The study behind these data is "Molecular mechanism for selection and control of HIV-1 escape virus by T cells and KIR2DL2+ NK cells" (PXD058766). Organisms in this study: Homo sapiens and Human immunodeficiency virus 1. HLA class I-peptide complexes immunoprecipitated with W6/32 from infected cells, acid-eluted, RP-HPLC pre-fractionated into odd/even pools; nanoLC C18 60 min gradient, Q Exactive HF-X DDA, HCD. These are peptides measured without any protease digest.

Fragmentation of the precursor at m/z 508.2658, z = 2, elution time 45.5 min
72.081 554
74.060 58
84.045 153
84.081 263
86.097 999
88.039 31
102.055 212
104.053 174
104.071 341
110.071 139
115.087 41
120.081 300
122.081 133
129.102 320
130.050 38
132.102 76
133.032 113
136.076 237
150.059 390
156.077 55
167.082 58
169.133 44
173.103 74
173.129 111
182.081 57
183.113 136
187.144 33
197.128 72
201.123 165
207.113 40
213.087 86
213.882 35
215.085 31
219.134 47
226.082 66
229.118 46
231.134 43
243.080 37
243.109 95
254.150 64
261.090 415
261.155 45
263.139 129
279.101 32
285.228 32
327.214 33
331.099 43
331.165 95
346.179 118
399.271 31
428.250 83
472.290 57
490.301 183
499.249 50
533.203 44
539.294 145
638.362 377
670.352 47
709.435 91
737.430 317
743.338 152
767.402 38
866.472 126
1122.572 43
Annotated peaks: 72.081 Imm-V; 84.045 Imm-E-H2O; 88.039 Imm-D; 102.055 Imm-E; 104.053 Imm-M; 150.059 y1; 261.090 y2-H2O; 279.101 y2; 327.214 b3; 539.294 b5; 638.362 b6; 709.435 a7; 737.430 b7; 866.472 b8
Top hit: VARPDVVEM
How sure: fairly high
Alternative assignments: NQADKIPVM, very low
The evidence is split between these peptides.
PTMs: none
Chemical formula: C43H74N12O14S
Calculated mass: 1014.5168 Da
Matched intensity: 35%